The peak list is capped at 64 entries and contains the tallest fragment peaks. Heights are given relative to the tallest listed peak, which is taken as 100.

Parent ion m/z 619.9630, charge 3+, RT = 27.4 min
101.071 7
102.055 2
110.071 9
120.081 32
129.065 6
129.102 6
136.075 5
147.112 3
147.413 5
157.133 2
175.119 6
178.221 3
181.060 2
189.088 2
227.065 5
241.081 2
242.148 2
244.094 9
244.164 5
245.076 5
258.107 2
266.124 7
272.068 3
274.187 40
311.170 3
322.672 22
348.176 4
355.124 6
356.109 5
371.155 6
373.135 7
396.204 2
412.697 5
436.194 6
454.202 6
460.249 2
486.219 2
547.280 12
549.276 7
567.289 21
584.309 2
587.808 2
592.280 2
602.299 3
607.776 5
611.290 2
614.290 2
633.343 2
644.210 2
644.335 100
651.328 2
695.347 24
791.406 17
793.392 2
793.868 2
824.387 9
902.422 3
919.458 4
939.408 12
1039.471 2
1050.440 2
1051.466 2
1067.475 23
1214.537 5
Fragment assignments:
y1 +R: 175.119
y2 +V: 274.187
y4 +AD: 460.249
y5 +S: 547.280
y6 +P: 644.335
y6 2+: 322.672
y7 +F: 791.406
y7 2+: 396.204
y8 +Q: 919.458
b2 +HQ: 266.124
b4 +ST: 454.202
b5 +L: 567.289
b6 +Q: 695.347
b6 2+: 348.176
b7 +E: 824.387
b7 2+: 412.697
b8 +D: 939.408
b9 +Q: 1067.475
b10 +F: 1214.537
b10 2+: 607.776
y8-NH3: 902.422
b4-H2O: 436.194
b5-H2O: 549.276
b9-NH3: 1050.440
a9: 1039.471
p-NH3 3+: 614.290
int. ST: 189.088
int. ED-H2O: 227.065
int. LQ: 242.148
int. DQ: 244.094
int. ED: 245.076
int. QE: 258.107
int. QED-H2O: 355.124
int. PSAD: 371.155
int. QED: 373.135
int. LQED: 486.219
imm Q: 101.071
imm E: 102.055
imm H: 110.071
imm F: 120.081
Leading candidate: HQSTLQEDQFPSADVR (99%)
Elemental formula: C78H120N24O29 | Theoretical neutral mass: 1856.8653 Da | Matched intensity: 86% | Backbone bonds with an ion: 12 of 15 | Order not shown by the fragments: H1-Q2, S3-T4, A13-D14

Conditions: Conditions of this sample: run type: standard; material: synthetic tryptic peptide pool. Measured on Orbitrap Fusion ETD (HCD). Sample: chemically synthesised peptides.